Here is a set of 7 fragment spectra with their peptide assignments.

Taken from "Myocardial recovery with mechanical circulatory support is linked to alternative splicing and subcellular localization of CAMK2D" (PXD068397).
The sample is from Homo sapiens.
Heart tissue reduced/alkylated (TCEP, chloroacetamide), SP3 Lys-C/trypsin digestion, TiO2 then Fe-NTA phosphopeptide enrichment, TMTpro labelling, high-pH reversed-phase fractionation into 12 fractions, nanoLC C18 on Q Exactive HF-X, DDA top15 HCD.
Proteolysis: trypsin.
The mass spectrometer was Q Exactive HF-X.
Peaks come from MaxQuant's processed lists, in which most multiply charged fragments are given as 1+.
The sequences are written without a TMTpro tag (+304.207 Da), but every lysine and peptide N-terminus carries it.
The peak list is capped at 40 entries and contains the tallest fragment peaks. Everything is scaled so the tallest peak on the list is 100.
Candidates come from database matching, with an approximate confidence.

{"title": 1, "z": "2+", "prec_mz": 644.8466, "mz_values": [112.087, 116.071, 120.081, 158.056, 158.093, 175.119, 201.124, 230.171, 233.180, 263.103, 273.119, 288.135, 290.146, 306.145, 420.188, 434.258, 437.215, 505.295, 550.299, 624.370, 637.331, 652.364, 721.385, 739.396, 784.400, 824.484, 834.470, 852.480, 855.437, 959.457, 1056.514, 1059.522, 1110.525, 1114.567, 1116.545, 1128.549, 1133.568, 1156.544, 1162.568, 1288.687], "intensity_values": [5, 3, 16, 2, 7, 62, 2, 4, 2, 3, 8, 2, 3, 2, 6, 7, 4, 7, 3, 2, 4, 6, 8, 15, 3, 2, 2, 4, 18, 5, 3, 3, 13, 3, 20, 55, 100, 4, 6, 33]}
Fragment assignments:
mz,ion
175.119,y1+
290.146,y2+
437.215,y3+
550.299,y4+
637.331,y5+
784.400,y6+
855.437,y7+
434.258,b1+
505.295,b2+
652.364,b3+
739.396,b4+
852.480,b5+
1114.567,b7+
158.093,y1-NH3+
273.119,y2-NH3+
420.188,y3-NH3+
721.385,b4-H2O+
834.470,b5-H2O+
624.370,a3+
824.484,a5+
1288.687,p+
201.124,int SL
263.103,int FD
288.135,int AFS-H2O
306.145,int AFS
112.087,R-NH3 immonium
120.081,F immonium
Rank 1: EAFSLFDR
Match probability: 0.99
Formula: C53[13C]7H90N12[15N]2O17; Monoisotopic mass: 1287.6784 Da; Bond coverage: 7 of 7; From protein: Myosin light chain 4 (MYL4, P12829); Position in protein: 58-65

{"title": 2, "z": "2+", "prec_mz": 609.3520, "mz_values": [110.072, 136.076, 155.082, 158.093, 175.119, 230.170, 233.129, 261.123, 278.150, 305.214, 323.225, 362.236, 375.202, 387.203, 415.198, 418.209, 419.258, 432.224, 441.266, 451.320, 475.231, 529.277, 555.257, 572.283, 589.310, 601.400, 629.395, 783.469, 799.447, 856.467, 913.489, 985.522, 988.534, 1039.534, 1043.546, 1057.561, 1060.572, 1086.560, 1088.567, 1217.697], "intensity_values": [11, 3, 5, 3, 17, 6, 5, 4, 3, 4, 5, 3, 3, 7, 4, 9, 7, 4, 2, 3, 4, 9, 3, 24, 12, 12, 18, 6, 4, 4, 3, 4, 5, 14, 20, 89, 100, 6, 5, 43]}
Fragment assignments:
mz,ion
175.119,y1+
589.310,y5+
799.447,y7+
856.467,y8+
362.236,b1+
419.258,b2+
629.395,b4+
783.469,b6+
158.093,y1-NH3+
418.209,y3-NH3+
475.231,y4-NH3+
572.283,y5-NH3+
601.400,a4+
1217.697,p+
415.198,int PGPY
136.076,Y immonium
305.214,tag ion
Rank 1: GGPLPGPYR
Match probability: 0.99
Formula: C50[13C]7H89N13[15N]2O14; Monoisotopic mass: 1216.6889 Da; Bond coverage: 5 of 8; From protein: Carbonic anhydrase 3 (CA3, P07451); Position in protein: 81-89

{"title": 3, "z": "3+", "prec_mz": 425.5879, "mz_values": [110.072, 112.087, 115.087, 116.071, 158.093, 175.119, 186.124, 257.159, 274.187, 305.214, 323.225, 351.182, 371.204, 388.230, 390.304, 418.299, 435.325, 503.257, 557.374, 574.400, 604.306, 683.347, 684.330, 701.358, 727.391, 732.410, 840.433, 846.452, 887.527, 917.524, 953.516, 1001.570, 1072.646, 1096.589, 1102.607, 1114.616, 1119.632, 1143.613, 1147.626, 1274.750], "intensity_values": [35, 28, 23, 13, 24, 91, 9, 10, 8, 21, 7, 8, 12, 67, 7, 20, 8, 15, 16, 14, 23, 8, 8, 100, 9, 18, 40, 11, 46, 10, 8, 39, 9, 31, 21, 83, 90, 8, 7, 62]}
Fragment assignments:
mz,ion
175.119,y1+
274.187,y2+
388.230,y3+
503.257,y4+
604.306,y5+
701.358,y6+
351.182,y6++
418.299,b1+
574.400,b2+
887.527,b5+
1001.570,b6+
158.093,y1-NH3+
257.159,y2-NH3+
371.204,y3-NH3+
683.347,y6-H2O+
684.330,y6-NH3+
840.433,y7-NH3+
557.374,b2-NH3+
390.304,a1+
1274.750,p+
112.087,R-NH3 immonium
305.214,tag ion
Rank 1: LRPTDNVR
Match probability: 0.99
Formula: C48[13C]7H96N16[15N]2O16; Monoisotopic mass: 1273.7427 Da; Bond coverage: 7 of 7; From protein: Isoform 7 of Obscurin (OBSCN, Q5VST9-7); Position in protein: 2669-2676

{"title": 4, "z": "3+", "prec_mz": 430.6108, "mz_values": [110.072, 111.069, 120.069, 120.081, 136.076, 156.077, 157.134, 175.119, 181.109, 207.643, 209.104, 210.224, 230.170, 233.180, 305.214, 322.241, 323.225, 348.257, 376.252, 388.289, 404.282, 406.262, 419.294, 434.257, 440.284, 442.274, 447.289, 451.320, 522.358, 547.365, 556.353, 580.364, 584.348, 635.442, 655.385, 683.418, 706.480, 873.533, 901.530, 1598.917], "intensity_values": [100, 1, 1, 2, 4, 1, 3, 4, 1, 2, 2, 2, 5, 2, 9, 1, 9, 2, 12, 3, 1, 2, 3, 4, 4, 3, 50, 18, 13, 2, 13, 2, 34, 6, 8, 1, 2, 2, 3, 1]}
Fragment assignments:
mz,ion
451.320,y1+
522.358,y2+
635.442,y3+
706.480,y4+
376.252,b1+
447.289,b2+
584.348,b3+
655.385,b4+
348.257,a1+
419.294,a2+
556.353,a3+
181.109,int AH-CO
209.104,int AH
110.072,H immonium
305.214,tag ion
Rank 1: AAHALAK
Match probability: 0.99
Formula: C46[13C]14H102N12[15N]4O14; Monoisotopic mass: 1288.8113 Da; Bond coverage: 6 of 6; From protein: Protein unc-45 homolog B (UNC45B, Q8IWX7); Position in protein: 694-700

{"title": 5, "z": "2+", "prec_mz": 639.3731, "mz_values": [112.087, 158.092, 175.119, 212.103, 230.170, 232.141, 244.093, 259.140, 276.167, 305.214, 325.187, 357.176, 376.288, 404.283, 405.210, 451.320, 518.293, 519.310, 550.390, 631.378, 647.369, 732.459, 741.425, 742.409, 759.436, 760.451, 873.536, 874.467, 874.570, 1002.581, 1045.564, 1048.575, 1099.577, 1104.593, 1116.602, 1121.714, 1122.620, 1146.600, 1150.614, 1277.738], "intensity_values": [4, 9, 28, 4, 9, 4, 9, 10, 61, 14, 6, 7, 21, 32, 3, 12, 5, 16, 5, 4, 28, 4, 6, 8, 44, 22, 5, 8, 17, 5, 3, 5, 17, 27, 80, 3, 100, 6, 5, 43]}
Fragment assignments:
mz,ion
175.119,y1+
276.167,y2+
405.210,y3+
518.293,y4+
631.378,y5+
759.436,y6+
874.467,y7+
404.283,b1+
519.310,b2+
647.369,b3+
760.451,b4+
873.536,b5+
1002.581,b6+
158.092,y1-NH3+
259.140,y2-NH3+
741.425,y6-H2O+
742.409,y6-NH3+
376.288,a1+
732.459,a4+
1277.738,p+
244.093,int DQ
357.176,int DQI
112.087,R-NH3 immonium
305.214,tag ion
Rank 1: VDQILETR
Match probability: 0.99
Formula: C49[13C]7H97N13[15N]2O18; Monoisotopic mass: 1276.7312 Da; Bond coverage: 7 of 7; From protein: Integrin alpha-7 (ITGA7, Q13683); Position in protein: 150-157

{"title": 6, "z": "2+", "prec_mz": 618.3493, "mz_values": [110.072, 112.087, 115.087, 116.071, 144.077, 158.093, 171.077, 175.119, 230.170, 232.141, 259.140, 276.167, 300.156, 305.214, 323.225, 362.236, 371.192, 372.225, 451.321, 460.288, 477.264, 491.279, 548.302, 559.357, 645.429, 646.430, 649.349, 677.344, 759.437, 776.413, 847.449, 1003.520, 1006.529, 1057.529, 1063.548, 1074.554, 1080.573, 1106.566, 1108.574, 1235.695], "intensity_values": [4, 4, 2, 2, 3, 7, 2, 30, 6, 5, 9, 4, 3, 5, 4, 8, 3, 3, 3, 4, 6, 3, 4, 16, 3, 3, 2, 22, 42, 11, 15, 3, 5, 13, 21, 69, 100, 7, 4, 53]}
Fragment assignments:
mz,ion
175.119,y1+
276.167,y2+
460.288,y4+
559.357,y5+
759.437,y7+
362.236,b1+
477.264,b2+
548.302,b3+
677.344,b4+
776.413,b5+
847.449,b6+
158.093,y1-NH3+
259.140,y2-NH3+
372.225,y3-NH3+
649.349,a4+
1235.695,p+
300.156,int AEV
371.192,int AEVA
112.087,R-NH3 immonium
305.214,tag ion
Rank 1: GDAEVAITR
Match probability: 0.99
Formula: C46[13C]7H91N13[15N]2O18; Monoisotopic mass: 1234.6842 Da; Bond coverage: 8 of 8; From protein: ABC-type organic anion transporter ABCA8 (ABCA8, O94911); Position in protein: 1392-1400

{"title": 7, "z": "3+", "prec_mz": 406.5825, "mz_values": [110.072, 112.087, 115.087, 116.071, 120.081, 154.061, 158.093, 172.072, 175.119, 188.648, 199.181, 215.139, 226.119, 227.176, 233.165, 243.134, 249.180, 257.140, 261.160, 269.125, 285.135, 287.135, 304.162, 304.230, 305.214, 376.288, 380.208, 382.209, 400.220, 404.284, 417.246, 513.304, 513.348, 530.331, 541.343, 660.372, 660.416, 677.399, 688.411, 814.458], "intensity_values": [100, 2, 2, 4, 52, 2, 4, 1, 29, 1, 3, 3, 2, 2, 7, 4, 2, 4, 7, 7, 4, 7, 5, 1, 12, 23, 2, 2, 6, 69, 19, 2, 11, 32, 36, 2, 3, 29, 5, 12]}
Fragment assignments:
mz,ion
175.119,y1+
304.162,y2+
417.246,y3+
530.331,y4+
677.399,y5+
814.458,y6+
404.284,b1+
541.343,b2+
688.411,b3+
158.093,y1-NH3+
287.135,y2-NH3+
400.220,y3-NH3+
513.304,y4-NH3+
660.372,y5-NH3+
376.288,a1+
513.348,a2+
660.416,a3+
199.181,int LL-CO
215.139,int LE-CO
227.176,int LL
233.165,int FL-CO
243.134,int LE
257.140,int HF-CO
261.160,int FL
285.135,int HF
110.072,H immonium
112.087,R-NH3 immonium
120.081,F immonium
305.214,tag ion
Rank 1: VHFLLER
Match probability: 0.99
Formula: C51[13C]7H93N13[15N]2O13; Monoisotopic mass: 1216.7253 Da; Bond coverage: 6 of 6; From protein: Transforming growth factor-beta receptor-associated protein 1 (TGFBRAP1, Q8WUH2); Position in protein: 653-659